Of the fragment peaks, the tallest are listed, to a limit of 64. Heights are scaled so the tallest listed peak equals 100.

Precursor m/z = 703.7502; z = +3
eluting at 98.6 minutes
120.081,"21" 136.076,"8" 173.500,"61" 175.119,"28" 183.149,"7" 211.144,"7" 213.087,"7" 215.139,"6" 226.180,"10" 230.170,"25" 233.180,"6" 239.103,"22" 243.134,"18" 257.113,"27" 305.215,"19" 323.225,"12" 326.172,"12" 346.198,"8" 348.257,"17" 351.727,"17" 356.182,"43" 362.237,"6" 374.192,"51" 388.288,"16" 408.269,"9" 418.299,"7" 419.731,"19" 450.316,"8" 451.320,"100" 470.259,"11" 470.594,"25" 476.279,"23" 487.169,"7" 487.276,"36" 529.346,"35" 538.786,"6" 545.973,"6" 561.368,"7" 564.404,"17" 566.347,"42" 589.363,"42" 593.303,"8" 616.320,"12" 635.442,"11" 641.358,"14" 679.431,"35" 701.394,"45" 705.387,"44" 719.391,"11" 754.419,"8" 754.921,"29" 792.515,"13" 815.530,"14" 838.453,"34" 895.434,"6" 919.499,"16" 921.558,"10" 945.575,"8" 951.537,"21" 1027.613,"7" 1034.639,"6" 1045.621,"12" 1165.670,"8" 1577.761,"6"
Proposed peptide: [+304.2071]-GNLLLETLLHGDGLIAR
Reliability: 0.99
PTMs: a TMTpro tag on the N-terminus
Elemental formula: C88[13C]7H162N24[15N]2O27
Monoisotopic mass: 2108.2278 Da
Mass error: +0.4 ppm
Share of listed intensity explained: 26%
Source protein: KIAA0825 homolog (Kiaa0825, A0A8I6G599)
Protein positions: 840-856
Organism: Rattus norvegicus
Observed mass: 2108.229 Da
Peak labels: 175.119 -> y1, 305.215 -> whole tag, 362.237 -> b1, 419.731 -> y8^2, 476.279 -> b2, 529.346 -> y5, 561.368 -> a3, 589.363 -> b3, 701.394 -> y7, 815.530 -> b5, 838.453 -> y8, 951.537 -> y9, 1027.613 -> b7-H2O, 1045.621 -> b7, 1165.670 -> y11

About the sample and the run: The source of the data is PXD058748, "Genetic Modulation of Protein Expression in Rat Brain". The sample under study is from Rattus norvegicus. Conditions of this sample: material: whole brain. The peptides come from proteins digested with trypsin. The instrument in this experiment was Orbitrap Fusion; ions were fragmented by HCD.